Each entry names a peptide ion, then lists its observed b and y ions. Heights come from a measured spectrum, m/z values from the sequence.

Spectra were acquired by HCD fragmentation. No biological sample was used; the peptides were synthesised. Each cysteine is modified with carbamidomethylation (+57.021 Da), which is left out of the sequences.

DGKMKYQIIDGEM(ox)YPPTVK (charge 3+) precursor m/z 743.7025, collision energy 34
147.113 72 y1
173.056 5 b2
246.181 10 y2
301.151 9 b3
347.229 6 y3
426.208 6 b7++
432.191 12 b4
444.282 18 y4
482.750 6 b8++
541.334 100 y5
560.286 8 b5
596.805 7 b10++
633.308 7 y11++
704.398 15 y6
851.408 23 b7
964.492 14 b8
1037.497 8 y9
1152.524 13 y10

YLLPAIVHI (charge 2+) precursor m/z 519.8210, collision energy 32
132.102 2 y1
269.161 66 y2
277.155 100 b2
325.205 50 y6++
368.229 19 y3
381.747 5 y7++
390.239 3 b3
481.313 6 y4
552.350 11 y5
649.403 78 y6
762.487 24 y7
875.571 4 y8

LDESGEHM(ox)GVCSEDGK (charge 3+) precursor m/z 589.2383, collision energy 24
147.113 2 y1
204.134 8 y2
229.118 32 b2
319.161 3 y3
358.161 6 b3
536.224 6 b10++
568.229 8 y10++
661.261 17 y12++
695.266 8 y6
704.777 33 y13++
769.298 74 y14++
826.812 100 y15++

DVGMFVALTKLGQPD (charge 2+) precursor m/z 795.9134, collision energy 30
134.045 7 y1
215.103 9 b2
231.098 100 y2
272.124 51 b3
403.165 14 b4
550.233 17 b5
657.357 12 y6
720.339 6 b7
758.404 17 y7
871.488 14 y8
942.525 35 y9
1041.594 17 y10
1188.662 14 y11
1360.729 12 b13

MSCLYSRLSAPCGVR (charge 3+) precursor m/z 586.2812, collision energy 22
175.119 9 y1
219.080 22 b2
294.650 28 y5++
379.110 15 b3
449.699 6 b7++
506.241 6 b8++
508.277 16 y9++
549.757 9 b9++
551.793 24 y10++
585.276 6 b10++
588.292 41 y5
633.325 84 y11++
659.329 19 y6
689.867 62 y12++
746.361 13 y7
769.882 99 y13++
813.398 100 y14++
1169.544 7 b10

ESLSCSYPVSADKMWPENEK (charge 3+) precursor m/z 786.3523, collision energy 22
147.113 2 y1
217.082 13 b2
308.650 2 y5++
330.166 8 b3
390.198 2 y3
401.690 2 y6++
417.198 8 b4
531.258 2 y8++
577.229 4 b5
588.771 3 y9++
616.294 25 y5
624.290 5 y10++
664.261 2 b6
667.806 15 y11++
717.340 3 y12++
765.867 100 y13++
802.373 7 y6
847.398 37 y14++
890.914 82 y15++
933.413 3 y7
970.930 60 y16++
1014.445 73 y17++
1070.988 13 y18++
1247.573 2 y10
1334.604 2 y11
1530.726 3 y13

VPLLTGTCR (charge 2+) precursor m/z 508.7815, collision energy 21
175.119 1 y1
197.128 13 b2
310.213 11 b3
410.721 3 y7++
423.297 14 b4
436.197 2 y3
459.247 100 y8++
493.219 16 y4
524.344 7 b5
581.366 1 b6
594.266 35 y5
707.350 21 y6
820.435 24 y7
917.487 6 y8

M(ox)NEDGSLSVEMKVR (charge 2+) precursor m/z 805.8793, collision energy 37
175.119 92 y1
262.086 35 b2
274.187 33 y2
391.128 14 b3
402.282 13 y3
533.323 44 y4
662.365 60 y5
761.434 36 y6
848.466 100 y7
961.550 45 y8
1048.582 21 y9
1105.603 99 y10
1220.630 61 y11
1349.673 18 y12

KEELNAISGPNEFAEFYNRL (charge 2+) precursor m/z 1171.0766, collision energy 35
258.145 55 b2
288.203 23 y2
387.187 80 b3
402.246 35 y3
500.271 55 b4
565.309 42 y4
614.314 29 b5
685.352 83 b6
712.378 96 y5
798.436 44 b7
841.420 52 y6
912.457 73 y7
1059.526 63 y8
1399.664 36 y11
1456.686 95 y12
1543.718 100 y13

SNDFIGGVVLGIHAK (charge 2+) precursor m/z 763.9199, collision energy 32
147.113 3 y1
202.082 16 b2
218.150 4 y2
317.109 74 b3
355.209 28 y3
464.178 22 b4
468.293 5 y4
475.793 1 y10++
525.314 19 y5
532.335 1 y11++
577.262 4 b5
638.398 15 y6
737.467 17 y7
790.373 2 b8
836.535 6 y8
893.557 17 y9
950.578 100 y10
1063.662 32 y11
1210.731 6 y12
1325.758 4 y13